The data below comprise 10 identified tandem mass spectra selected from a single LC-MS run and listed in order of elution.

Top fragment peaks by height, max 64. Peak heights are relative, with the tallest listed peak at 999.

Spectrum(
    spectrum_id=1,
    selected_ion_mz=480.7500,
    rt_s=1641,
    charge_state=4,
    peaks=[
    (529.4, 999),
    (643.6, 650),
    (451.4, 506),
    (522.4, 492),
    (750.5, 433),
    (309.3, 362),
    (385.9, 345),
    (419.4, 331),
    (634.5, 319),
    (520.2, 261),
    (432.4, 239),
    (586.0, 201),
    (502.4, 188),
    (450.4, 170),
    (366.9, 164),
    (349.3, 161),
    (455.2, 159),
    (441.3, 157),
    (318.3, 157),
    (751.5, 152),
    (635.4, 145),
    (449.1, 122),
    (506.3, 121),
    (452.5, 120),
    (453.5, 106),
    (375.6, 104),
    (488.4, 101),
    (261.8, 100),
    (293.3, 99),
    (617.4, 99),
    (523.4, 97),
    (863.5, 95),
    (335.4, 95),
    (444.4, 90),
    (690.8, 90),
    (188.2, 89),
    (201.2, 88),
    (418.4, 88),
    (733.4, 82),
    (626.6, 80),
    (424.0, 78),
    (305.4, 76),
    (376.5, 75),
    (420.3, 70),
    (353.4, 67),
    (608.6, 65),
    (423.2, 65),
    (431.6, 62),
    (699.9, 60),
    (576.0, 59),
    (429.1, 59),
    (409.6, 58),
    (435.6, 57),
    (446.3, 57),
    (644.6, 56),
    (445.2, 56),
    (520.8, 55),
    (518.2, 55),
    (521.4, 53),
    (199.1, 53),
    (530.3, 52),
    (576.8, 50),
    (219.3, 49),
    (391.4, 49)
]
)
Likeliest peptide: (itraq8)-NSEDLSAETM(ox)AK(itraq8), 99%
Elemental formula: C65[13C]14H134N20[15N]2O30S
Calculated mass: 1918.9767 Da
Stretches of unproven order: S6-A7
Peak identities: y2 2+ at 261.8, y3 2+ at 335.4, y4 2+ at 385.9, b1 at 419.4, b1 iso1 at 420.3, y5 2+ at 450.4, y1 at 451.4, y1 iso1 at 452.5, b2-H2O at 488.4, b7-H2O 2+ at 502.4, b2 at 506.3, y2 at 522.4, y2 iso1 at 523.4, y7 2+ at 529.4, b8 2+ at 576.0, y8 2+ at 586.0, b3-H2O or b9-H2O 2+ at 617.4, b9 2+ at 626.6, y9-H2O 2+ at 634.5, y9 2+ at 643.6, b10 2+ at 699.9, b4-NH3 at 733.4, b4 at 750.5, b5 at 863.5

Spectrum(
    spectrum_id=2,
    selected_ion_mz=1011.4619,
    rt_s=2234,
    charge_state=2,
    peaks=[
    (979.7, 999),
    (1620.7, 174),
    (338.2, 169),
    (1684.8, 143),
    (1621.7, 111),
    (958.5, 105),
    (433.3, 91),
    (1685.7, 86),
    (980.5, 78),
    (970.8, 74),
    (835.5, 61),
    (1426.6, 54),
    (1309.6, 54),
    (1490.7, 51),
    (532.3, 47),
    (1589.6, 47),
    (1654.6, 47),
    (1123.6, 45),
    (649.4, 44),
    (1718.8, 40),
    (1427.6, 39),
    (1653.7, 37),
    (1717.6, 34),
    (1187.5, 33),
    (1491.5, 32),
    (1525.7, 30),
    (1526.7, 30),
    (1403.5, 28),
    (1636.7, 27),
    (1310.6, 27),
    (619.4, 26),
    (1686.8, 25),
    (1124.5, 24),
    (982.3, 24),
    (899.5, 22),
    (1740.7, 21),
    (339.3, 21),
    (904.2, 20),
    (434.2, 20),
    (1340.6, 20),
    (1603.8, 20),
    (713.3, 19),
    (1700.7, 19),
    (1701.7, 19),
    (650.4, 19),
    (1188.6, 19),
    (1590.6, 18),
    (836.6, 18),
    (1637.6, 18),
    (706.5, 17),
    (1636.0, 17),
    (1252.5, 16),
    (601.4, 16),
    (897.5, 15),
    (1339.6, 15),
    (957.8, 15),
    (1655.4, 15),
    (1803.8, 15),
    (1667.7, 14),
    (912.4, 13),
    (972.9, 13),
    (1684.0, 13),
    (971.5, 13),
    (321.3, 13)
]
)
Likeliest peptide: (itraq8)-QVSSEC(cam)QGEM(ox)LDYR, 99%
Elemental formula: C75[13C]7H132N23[15N]O31S2
Calculated mass: 2020.9137 Da
Stretches of unproven order: S4-E5, C6-Q7, G8-E9, M10-D12, Y13-R14
Peak identities: y2 at 338.2, b1 at 433.3, b1 iso1 at 434.2, b2 at 532.3, b3-H2O at 601.4, b3 at 619.4, y5 at 713.3, b5 at 835.5, b5 iso1 at 836.6, y7 at 899.5, b7 at 1123.6, b7 iso1 at 1124.5, y9 at 1187.5, y9 iso1 at 1188.6, b9 at 1309.6, b9 iso1 at 1310.6, y11 at 1403.5, y12 at 1490.7, y12 iso1 at 1491.5, y13 at 1589.6, y13 iso1 at 1590.6, b12-NH3 at 1667.7, b12 at 1684.8, b12 iso1 at 1685.7

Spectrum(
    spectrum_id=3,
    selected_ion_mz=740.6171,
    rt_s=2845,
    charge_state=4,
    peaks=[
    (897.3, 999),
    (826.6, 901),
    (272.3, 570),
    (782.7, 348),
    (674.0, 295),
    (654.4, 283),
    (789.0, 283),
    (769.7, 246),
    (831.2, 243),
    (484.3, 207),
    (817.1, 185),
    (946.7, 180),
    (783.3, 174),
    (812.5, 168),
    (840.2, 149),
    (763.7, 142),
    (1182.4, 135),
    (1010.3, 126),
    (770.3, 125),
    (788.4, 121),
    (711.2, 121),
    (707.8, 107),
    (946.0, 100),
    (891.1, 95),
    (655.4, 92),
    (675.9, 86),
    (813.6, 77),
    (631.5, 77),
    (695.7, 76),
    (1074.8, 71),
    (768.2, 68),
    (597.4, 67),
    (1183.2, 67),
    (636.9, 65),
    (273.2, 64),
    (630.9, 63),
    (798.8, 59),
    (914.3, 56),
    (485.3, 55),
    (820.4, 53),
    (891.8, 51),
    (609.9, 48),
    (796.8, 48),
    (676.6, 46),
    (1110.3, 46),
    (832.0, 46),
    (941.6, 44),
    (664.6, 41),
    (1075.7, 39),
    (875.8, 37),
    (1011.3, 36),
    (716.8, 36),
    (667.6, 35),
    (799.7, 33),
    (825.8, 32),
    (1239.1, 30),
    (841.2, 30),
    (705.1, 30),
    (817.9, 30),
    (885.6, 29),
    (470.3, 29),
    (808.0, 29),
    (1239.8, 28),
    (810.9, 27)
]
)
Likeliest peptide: (itraq8)-RM(ox)DEQRVDLAGSPDQEASGLPDPR, 99%
Elemental formula: C114[13C]7H199N38[15N]O45S
Calculated mass: 2958.4408 Da
Stretches of unproven order: R1-S12, P13-D14, A17-S18, P21-D22, P23-R24
Peak identities: y2 at 272.3, y4 at 484.3, y4 iso1 at 485.3, y5 at 597.4, y6 at 654.4, y6 iso1 at 655.4, b15 3+ at 674.0, b8 2+ or y13-H2O 2+ at 675.9, b18 3+ at 769.7, b19-H2O 3+ at 782.7, y8 at 812.5, y8 iso1 at 813.6, b12-H2O 2+ at 831.2, b12 2+ at 840.2, y9 at 941.6, b14 2+ at 946.0, b15 2+ at 1010.3, b16 2+ at 1074.8, b19 2+ at 1182.4

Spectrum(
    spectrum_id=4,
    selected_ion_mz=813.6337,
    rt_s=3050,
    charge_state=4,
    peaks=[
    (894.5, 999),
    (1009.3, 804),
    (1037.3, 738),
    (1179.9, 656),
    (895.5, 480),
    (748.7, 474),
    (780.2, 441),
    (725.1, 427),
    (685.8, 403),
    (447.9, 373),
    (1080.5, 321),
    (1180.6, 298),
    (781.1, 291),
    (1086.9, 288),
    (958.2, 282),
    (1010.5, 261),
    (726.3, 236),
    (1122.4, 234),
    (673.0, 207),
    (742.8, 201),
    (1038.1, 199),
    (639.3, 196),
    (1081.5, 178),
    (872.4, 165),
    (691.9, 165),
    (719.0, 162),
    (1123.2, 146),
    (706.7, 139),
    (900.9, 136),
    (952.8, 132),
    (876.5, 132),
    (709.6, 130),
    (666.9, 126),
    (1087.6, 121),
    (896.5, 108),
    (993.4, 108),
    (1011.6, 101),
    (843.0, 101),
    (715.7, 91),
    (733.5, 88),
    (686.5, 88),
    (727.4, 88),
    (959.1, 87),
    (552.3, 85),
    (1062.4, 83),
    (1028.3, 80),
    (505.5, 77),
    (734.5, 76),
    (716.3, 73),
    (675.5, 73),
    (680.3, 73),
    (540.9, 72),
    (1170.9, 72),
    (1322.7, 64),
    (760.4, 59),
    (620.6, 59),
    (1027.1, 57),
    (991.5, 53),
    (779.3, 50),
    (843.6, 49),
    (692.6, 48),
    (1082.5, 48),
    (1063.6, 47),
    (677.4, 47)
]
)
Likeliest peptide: (itraq8)-QTPALLSSHGDM(ox)GPSDTGVADPASSEM(ox)TR, 90%
Elemental formula: C125[13C]7H215N38[15N]O52S2
Calculated mass: 3250.5025 Da
Stretches of unproven order: Q1-H9, G10-D11, G13-D16, T17-G18, P22-A23, E26-R29
Peak identities: y8 2+ at 447.9, y9 2+ at 505.5, y10 2+ at 540.9, y4 at 552.3, b9 2+ at 620.6, y5 at 639.3, b11 2+ at 706.7, y6 at 726.3, y6 iso1 at 727.4, y7-H2O at 779.3, b12 2+ at 780.2, y8-H2O at 876.5, y8 at 894.5, y8 iso1 at 895.5, b16 2+ at 958.2, y9-H2O at 991.5, b18 2+ at 1037.3, y10-H2O at 1062.4, y10-H2O iso1 at 1063.6, y10 at 1080.5, y10 iso1 at 1081.5, b19 2+ at 1086.9, b20 2+ at 1122.4, b21 2+ at 1179.9

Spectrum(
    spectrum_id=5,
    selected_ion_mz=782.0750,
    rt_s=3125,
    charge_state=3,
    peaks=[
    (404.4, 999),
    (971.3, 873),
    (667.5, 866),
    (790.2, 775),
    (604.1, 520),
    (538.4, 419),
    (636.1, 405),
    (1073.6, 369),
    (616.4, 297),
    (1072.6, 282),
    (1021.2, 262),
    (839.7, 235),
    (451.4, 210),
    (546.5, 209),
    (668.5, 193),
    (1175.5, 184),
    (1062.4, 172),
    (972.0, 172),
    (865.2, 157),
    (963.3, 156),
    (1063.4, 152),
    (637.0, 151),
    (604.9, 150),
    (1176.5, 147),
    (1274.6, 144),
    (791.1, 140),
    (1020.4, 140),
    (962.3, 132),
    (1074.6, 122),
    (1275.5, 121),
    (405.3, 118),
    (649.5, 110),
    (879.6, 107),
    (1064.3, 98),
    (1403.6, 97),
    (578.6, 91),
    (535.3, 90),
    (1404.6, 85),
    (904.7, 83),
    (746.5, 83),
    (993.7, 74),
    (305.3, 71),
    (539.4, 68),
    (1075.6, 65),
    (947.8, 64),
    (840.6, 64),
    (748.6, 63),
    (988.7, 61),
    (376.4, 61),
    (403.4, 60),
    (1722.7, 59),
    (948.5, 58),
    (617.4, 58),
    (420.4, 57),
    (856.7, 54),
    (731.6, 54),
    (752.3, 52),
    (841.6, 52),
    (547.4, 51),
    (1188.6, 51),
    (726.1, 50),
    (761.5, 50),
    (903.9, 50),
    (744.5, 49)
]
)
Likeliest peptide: (itraq8)-VPDPQM(ox)SM(ox)ENLVESK(itraq8), 90%
Elemental formula: C85[13C]14H166N24[15N]2O34S2
Calculated mass: 2343.1912 Da
Stretches of unproven order: P2-D3, P4-Q5, M8-E9
Peak identities: a1 at 376.4, b1 at 404.4, b1 iso1 at 405.3, y1 at 451.4, y2 at 538.4, y2 iso1 at 539.4, b3 at 616.4, b3 iso1 at 617.4, y3-H2O at 649.5, y3 at 667.5, y3 iso1 at 668.5, y4-H2O at 748.6, b11 2+ at 790.2, b12 2+ at 839.7, b5 at 841.6, y12 2+ at 865.2, y5 at 879.6, b13 2+ at 903.9, b14 2+ at 947.8, y14 2+ at 971.3, b6 at 988.7, y6 at 993.7, b7 at 1075.6

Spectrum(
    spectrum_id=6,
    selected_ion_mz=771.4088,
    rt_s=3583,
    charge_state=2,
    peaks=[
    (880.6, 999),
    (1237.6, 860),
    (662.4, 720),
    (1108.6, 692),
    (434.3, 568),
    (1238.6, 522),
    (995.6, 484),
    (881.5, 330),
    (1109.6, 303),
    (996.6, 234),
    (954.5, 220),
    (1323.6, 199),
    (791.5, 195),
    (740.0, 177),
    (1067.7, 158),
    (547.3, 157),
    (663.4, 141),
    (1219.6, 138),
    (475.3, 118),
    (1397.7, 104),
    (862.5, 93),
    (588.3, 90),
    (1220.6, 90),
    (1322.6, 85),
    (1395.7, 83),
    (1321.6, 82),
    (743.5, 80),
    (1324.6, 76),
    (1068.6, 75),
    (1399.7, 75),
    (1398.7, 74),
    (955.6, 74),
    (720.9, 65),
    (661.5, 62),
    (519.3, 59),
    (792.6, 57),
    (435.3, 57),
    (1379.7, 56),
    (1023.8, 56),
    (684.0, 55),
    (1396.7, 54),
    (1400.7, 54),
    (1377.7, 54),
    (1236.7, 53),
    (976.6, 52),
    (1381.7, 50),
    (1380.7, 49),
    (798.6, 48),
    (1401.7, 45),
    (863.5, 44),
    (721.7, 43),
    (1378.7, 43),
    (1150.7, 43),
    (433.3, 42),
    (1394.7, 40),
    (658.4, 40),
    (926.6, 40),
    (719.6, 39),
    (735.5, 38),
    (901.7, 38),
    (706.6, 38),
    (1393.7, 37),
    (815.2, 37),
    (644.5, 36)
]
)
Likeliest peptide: (itraq8)-EIDEYITQAR, 99%
Elemental formula: C60[13C]7H108N17[15N]O23
Calculated mass: 1540.8040 Da
Stretches of unproven order: T7-R10
Peak identities: b1 at 434.3, b1 iso1 at 435.3, y4 at 475.3, a2 at 519.3, b2 at 547.3, y5 at 588.3, b3-H2O at 644.5, b3 at 662.4, b3 iso1 at 663.4, b4 at 791.5, b4 iso1 at 792.6, y7-H2O at 862.5, y7 at 880.6, y7 iso1 at 881.5, a5 at 926.6, b5 at 954.5, b5 iso1 at 955.6, y8 at 995.6, y8 iso1 at 996.6, b6 at 1067.7, b6 iso1 at 1068.6, y9 at 1108.6, y9 iso1 at 1109.6, b7-H2O at 1150.7

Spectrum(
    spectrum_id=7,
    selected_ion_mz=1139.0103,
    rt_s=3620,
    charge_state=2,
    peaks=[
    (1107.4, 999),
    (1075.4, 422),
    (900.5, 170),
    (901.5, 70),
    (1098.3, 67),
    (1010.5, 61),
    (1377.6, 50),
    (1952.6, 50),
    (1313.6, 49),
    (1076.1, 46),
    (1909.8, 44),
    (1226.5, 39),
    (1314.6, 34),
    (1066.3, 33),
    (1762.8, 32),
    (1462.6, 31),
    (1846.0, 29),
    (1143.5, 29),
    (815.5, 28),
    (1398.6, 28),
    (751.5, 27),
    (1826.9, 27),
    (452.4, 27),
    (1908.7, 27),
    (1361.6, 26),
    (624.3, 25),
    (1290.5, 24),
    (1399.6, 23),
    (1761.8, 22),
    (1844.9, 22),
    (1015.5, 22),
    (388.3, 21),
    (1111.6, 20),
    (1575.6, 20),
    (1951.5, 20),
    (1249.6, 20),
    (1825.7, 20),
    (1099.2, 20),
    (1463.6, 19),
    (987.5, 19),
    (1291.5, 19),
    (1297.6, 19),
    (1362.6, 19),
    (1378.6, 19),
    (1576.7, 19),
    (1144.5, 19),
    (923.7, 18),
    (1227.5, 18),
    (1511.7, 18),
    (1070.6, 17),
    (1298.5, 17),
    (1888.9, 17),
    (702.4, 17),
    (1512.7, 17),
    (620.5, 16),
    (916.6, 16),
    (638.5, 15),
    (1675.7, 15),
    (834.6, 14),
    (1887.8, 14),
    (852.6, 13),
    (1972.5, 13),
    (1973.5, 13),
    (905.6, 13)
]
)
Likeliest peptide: (itraq8)-M(ox)SYLTAM(ox)GADYLSC(cam)DSR, 90%
Elemental formula: C87[13C]7H149N24[15N]O34S3
Calculated mass: 2276.0066 Da
Stretches of unproven order: S2-Y3, G8-A9, Y11-L12, S13-R17
Peak identities: b1 at 452.4, y5 at 624.3, b4 at 815.5, y7 at 900.5, y7 iso1 at 901.5, y8 at 1015.5, y10 at 1143.5, y10 iso1 at 1144.5, y11 at 1290.5, y11 iso1 at 1291.5, y12 at 1361.6, y12 iso1 at 1362.6, b10 at 1377.6, b10 iso1 at 1378.6, y13 at 1462.6, y13 iso1 at 1463.6, y14 at 1575.6, y14 iso1 at 1576.7

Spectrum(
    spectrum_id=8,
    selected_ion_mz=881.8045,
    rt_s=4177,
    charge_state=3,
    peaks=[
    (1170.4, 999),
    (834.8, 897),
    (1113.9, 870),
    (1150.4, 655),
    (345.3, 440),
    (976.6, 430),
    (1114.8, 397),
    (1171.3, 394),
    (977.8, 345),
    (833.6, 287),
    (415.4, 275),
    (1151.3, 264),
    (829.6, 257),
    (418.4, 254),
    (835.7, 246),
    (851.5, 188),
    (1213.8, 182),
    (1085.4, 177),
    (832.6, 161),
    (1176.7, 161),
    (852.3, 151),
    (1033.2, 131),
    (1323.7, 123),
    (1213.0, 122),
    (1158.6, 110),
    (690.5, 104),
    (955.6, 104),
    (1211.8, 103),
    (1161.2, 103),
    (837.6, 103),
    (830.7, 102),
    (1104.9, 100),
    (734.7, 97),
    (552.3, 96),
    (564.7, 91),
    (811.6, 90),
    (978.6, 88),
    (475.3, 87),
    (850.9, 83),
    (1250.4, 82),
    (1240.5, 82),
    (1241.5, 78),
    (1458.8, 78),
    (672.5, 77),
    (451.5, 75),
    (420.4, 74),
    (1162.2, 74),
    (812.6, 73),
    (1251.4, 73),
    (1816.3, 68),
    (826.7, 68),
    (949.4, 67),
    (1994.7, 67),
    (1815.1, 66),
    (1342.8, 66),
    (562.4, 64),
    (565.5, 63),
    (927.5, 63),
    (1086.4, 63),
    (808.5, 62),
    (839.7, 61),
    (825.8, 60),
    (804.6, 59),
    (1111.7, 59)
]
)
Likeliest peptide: (itraq8)-LGSQGGGDLSPLELADVNRDGLR, 99%
Elemental formula: C104[13C]7H187N34[15N]O39
Calculated mass: 2642.3931 Da
Stretches of unproven order: G7-D8, L9-S10, P11-A15, V17-D20, G21-R23
Peak identities: y3 at 345.3, y7 2+ at 415.4, b1 at 418.4, b2 at 475.3, b3 at 562.4, b4-H2O at 672.5, b4 at 690.5, y13 2+ at 734.7, b6 at 804.6, y7-H2O at 811.6, y7 at 829.6, y7 iso1 at 830.7, a7 at 833.6, y15 2+ at 834.8, b15 2+ at 850.9, y8-NH3 at 927.5, b8 at 976.6, y21 2+ at 1085.4, y10-NH3 at 1111.7, y22 2+ at 1113.9, b20 2+ at 1150.4, b10-H2O at 1158.6, b10 at 1176.7, b16 at 1815.1, b16 iso1 at 1816.3

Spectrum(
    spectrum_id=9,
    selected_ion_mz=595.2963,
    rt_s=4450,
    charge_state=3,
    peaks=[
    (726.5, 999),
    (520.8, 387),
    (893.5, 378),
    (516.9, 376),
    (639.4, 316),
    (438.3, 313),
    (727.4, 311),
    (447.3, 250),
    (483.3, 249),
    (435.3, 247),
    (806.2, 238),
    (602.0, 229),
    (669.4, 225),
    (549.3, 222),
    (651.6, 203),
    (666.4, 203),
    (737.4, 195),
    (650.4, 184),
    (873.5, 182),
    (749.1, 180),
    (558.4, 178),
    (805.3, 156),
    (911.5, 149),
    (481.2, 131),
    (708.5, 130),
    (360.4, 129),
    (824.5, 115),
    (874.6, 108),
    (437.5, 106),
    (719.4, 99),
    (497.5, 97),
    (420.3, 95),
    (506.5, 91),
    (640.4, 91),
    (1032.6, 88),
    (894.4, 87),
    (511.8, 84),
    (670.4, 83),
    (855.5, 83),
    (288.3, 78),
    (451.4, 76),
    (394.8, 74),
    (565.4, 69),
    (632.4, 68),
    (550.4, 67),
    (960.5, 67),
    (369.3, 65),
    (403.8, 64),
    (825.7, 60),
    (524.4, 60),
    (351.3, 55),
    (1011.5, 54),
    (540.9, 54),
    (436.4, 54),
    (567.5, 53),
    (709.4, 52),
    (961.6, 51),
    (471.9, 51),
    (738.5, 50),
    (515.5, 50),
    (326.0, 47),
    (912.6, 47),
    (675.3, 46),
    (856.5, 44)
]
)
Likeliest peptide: (itraq8)-DETSSSFGSFFLR, 99%
Elemental formula: C73[13C]7H118N19[15N]O26
Calculated mass: 1782.8731 Da
Stretches of unproven order: none
Peak identities: y2 at 288.3, b1 at 420.3, y3 at 435.3, y3 iso1 at 436.4, y7 2+ at 437.5, b6-H2O 2+ at 447.3, y8 2+ at 481.2, b7-H2O 2+ at 520.8, y9 2+ at 524.4, b2 at 549.3, b2 iso1 at 550.4, b8 2+ at 558.4, y4-NH3 at 565.4, b9 2+ at 602.0, b3-H2O at 632.4, b3 at 650.4, b10-H2O 2+ at 666.4, y5 at 669.4, y5 iso1 at 670.4, b10 2+ at 675.3, y6-H2O at 708.5, y6-H2O iso1 at 709.4, b4-H2O at 719.4, y6 at 726.5, y6 iso1 at 727.4, b4 at 737.4, b4 iso1 at 738.5, b11 2+ at 749.1, b12 2+ at 805.3, b5 at 824.5, y7-H2O at 855.5, y7-H2O iso1 at 856.5, y7 at 873.5, y7 iso1 at 874.6, b6-H2O at 893.5, b6-H2O iso1 at 894.4, b6 at 911.5, b6 iso1 at 912.6, y8 at 960.5, y8 iso1 at 961.6

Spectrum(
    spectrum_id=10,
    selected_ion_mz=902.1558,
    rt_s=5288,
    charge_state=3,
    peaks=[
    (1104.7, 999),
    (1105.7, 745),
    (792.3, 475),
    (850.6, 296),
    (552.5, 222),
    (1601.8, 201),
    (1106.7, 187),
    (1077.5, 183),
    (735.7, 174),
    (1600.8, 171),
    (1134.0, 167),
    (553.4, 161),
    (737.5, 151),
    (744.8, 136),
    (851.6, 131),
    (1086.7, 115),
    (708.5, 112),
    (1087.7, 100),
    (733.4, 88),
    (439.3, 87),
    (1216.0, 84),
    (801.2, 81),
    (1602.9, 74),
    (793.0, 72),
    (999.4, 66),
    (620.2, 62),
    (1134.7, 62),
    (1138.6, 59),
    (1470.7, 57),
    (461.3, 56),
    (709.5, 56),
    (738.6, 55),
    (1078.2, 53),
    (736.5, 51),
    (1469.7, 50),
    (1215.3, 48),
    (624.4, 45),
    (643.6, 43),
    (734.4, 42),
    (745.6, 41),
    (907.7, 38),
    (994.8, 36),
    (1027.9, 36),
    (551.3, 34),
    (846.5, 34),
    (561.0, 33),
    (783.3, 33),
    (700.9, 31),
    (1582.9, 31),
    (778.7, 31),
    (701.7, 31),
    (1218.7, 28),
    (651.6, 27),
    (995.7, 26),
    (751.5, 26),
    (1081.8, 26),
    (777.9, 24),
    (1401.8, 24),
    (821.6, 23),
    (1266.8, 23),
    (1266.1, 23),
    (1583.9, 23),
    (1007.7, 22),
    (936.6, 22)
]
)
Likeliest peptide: (itraq8)-GVYIIGSSGFDSIPADLGVLYTR, 99%
Elemental formula: C117[13C]7H194N29[15N]O37
Calculated mass: 2703.4426 Da
Stretches of unproven order: G1-V2, F10-D11, T22-R23
Peak identities: y3 at 439.3, b2 at 461.3, y4 at 552.5, b3 at 624.4, y5 at 651.6, b11 2+ at 700.9, y6 at 708.5, y6 iso1 at 709.5, b12-H2O 2+ at 735.7, b4 at 737.5, b4 iso1 at 738.6, b12 2+ at 744.8, b13-H2O 2+ at 792.3, b13 2+ at 801.2, y7 at 821.6, b5 at 850.6, b5 iso1 at 851.6, b6 at 907.7, y8 at 936.6, b7 at 994.8, b7 iso1 at 995.7, y9 at 1007.7, b19 2+ at 1077.5, b8 at 1081.8, y10-H2O at 1086.7, y10-H2O iso1 at 1087.7, y10 at 1104.7, y10 iso1 at 1105.7, b20 2+ at 1134.0, b9 at 1138.6, b21 2+ at 1215.3, y13-H2O at 1401.8, b13-H2O at 1582.9, b13-H2O iso1 at 1583.9, b13 at 1600.8, b13 iso1 at 1601.8

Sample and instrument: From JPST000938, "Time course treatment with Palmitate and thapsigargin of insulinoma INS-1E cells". The sample derives from Rattus rattus. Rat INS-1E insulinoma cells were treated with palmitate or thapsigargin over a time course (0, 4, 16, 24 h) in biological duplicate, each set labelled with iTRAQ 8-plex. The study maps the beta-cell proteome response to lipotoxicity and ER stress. The protease here was trypsin. Acquired on LTQ Orbitrap Velos with CID. Fragments were measured at unit resolution, so match them within 0.5 m/z.